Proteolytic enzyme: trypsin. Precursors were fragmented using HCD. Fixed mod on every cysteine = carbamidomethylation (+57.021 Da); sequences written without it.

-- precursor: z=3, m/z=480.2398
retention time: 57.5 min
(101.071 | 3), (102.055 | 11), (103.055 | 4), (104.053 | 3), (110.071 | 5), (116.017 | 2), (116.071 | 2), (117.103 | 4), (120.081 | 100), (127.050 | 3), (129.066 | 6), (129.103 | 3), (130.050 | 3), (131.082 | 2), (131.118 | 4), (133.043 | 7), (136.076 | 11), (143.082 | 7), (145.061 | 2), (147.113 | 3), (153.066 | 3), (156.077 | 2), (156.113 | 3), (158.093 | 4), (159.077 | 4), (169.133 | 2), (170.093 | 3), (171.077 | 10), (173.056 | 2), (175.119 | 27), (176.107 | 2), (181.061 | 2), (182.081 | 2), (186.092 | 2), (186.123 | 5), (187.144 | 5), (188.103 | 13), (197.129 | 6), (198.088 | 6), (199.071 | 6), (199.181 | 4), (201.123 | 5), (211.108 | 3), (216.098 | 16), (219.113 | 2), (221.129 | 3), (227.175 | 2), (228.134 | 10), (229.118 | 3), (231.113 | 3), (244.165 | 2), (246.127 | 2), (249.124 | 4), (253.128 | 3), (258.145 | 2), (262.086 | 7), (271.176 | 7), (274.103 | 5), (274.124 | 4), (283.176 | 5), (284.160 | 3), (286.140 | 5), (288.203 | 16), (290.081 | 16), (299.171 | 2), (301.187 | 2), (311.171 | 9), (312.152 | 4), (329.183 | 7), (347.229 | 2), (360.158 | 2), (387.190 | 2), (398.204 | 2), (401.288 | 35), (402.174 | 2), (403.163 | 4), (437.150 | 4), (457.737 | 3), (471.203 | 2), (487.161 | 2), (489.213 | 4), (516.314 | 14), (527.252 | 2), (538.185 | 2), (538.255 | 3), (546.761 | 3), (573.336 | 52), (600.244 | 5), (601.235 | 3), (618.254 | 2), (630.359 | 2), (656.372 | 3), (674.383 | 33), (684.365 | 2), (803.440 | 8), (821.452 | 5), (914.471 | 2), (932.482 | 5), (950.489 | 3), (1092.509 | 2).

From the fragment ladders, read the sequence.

In neutral form, the 3+ precursor at m/z 480.2398 has a mass of 1437.698 Da.

y ions read from the C-terminal end; the starting point is water plus a proton (19.018):
y1 175.119: +156.101 = R
y2 288.203: +113.084 = L/I
y3 401.288: +113.085 = L/I
y4 516.314: +115.026 = D
y5 573.336: +57.022 = G
y6 674.383: +101.047 = T
y7 821.452: +147.069 = F
y8 950.489: +129.037 = E
MH+ - last y ion: 488.22 = a gap (residues unknown)

Beginning at a proton (1.007), read the b ions from the N-terminus:
b2 216.098: +215.091 = possibly N + T, or Q + S (order not shown)
b3 329.183: +113.085 = L/I
b4 489.213: +160.030 = C(+57.02)
b5 618.254: +129.041 = E

That gives (215.091 Da)LCEFTGDLLR; these steps do not settle the rest. Each L may be isoleucine.

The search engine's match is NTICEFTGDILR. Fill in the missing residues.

215.091: NT, 215.091 by calculation
The peptide's calculated mass is 1437.692 Da.

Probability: 0.99
Matched peaks:
| m/z | ion |
|---|---|
| 102.055 | immonium E |
| 120.081 | immonium F |
| 131.082 | int(TG-CO) |
| 133.043 | immonium C(cam) |
| 145.061 | int(GD-CO) |
| 158.093 | y1-NH3 |
| 159.077 | int(TG) |
| 173.056 | int(GD) |
| 175.119 | y1 |
| 188.103 | a2 |
| 198.088 | b2-H2O |
| 199.071 | b2-NH3 |
| 199.181 | int(IL-CO) |
| 201.123 | int(DI-CO) |
| 216.098 | b2 |
| 221.129 | int(FT-CO) |
| 227.175 | int(IL) |
| 229.118 | int(DI) |
| 231.113 | int(FT-H2O) |
| 246.127 | int(IC-CO) |
| 249.124 | int(FT) |
| 262.086 | int(CE-CO) |
| 271.176 | y2-NH3 |
| 274.103 | int(TGD) |
| 274.124 | int(IC) |
| 286.140 | int(GDI) |
| 288.203 | y2 |
| 290.081 | int(CE) |
| 301.187 | a3 |
| 311.171 | b3-H2O |
| 312.152 | b3-NH3 |
| 329.183 | b3 |
| 387.190 | int(TGDI) |
| 401.288 | y3 |
| 403.163 | int(ICE) |
| 437.150 | int(CEF) |
| 471.203 | b4-H2O |
| 489.213 | b4 |
| 516.314 | y4 |
| 546.761 | y9-H2O²⁺ |
| 573.336 | y5 |
| 600.244 | b5-H2O |
| 601.235 | b5-NH3 |
| 618.254 | b5 |
| 656.372 | y6-H2O |
| 674.383 | y6 |
| 803.440 | y7-H2O |
| 821.452 | y7 |
| 932.482 | y8-H2O |
| 950.489 | y8 |
| 1092.509 | y9-H2O |